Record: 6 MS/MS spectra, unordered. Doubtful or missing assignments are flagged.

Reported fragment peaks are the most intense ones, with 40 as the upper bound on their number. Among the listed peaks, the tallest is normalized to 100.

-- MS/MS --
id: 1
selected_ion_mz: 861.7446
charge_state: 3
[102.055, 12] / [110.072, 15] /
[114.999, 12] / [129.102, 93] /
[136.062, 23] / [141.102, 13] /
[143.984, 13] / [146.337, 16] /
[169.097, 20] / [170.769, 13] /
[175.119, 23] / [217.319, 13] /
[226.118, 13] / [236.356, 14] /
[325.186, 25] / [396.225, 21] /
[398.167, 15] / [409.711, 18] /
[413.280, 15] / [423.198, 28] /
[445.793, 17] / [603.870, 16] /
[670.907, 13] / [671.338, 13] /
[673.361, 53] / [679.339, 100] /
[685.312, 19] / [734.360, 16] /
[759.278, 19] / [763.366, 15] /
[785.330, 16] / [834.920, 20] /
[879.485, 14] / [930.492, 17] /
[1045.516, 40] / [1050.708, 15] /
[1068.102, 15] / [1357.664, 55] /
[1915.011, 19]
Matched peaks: none
Leading candidate: none found

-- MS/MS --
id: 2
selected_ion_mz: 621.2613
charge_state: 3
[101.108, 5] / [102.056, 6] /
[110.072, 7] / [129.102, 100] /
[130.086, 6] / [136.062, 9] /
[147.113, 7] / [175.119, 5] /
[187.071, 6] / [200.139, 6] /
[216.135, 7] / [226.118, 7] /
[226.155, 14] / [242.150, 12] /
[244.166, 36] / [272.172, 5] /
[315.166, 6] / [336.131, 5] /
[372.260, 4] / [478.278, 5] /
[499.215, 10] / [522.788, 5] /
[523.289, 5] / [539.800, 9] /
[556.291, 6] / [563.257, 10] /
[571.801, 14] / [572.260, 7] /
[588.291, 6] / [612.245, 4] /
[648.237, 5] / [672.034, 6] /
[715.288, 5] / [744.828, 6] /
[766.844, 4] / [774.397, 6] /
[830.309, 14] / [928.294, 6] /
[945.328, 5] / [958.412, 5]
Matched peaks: none
Leading candidate: no peptide assigned

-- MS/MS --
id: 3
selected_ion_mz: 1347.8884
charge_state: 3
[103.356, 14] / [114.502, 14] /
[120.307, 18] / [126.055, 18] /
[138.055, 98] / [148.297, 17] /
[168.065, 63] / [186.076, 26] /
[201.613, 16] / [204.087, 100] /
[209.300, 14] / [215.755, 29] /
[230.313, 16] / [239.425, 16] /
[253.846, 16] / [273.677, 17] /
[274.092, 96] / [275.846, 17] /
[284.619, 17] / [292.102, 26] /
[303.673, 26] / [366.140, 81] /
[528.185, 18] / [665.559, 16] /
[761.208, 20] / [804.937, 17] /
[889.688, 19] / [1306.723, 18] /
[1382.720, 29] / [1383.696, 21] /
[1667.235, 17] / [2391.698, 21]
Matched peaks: none
Leading candidate: not identified

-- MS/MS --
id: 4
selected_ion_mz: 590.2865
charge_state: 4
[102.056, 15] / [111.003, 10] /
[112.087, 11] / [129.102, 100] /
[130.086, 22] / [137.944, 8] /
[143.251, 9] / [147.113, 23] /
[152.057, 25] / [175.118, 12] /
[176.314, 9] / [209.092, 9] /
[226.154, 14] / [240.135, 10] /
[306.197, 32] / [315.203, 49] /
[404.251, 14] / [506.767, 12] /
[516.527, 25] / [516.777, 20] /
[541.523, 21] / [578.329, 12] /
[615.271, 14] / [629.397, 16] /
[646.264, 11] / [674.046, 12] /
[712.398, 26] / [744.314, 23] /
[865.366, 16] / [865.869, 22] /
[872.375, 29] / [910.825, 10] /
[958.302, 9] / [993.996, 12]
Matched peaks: none
Leading candidate: unidentified

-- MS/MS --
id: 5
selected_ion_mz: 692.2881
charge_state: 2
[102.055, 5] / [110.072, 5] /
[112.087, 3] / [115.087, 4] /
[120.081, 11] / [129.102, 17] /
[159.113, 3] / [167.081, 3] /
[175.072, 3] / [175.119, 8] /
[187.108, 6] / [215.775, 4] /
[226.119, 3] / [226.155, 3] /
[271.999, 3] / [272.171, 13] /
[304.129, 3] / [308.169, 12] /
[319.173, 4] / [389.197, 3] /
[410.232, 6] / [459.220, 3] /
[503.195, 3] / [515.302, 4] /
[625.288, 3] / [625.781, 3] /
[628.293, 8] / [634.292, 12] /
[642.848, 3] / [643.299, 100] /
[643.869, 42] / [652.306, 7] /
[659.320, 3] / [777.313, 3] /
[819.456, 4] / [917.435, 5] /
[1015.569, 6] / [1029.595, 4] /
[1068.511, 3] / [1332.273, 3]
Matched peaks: none
Leading candidate: no reliable match

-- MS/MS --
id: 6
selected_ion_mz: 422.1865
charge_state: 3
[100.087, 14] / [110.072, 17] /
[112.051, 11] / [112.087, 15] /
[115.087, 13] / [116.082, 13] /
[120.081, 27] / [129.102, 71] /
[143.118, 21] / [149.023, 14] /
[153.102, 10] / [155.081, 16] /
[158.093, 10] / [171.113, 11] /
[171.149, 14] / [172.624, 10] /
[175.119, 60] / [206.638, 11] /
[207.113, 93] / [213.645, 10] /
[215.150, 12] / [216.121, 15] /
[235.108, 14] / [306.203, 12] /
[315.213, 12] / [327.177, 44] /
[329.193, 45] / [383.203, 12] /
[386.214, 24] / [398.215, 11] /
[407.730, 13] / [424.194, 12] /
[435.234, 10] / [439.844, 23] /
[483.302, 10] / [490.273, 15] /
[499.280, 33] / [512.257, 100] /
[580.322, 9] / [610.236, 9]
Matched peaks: none
Leading candidate: none found

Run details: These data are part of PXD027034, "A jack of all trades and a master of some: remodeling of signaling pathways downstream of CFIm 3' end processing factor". The biological material was derived from Homo sapiens. The peptides were measured on Q Exactive HF.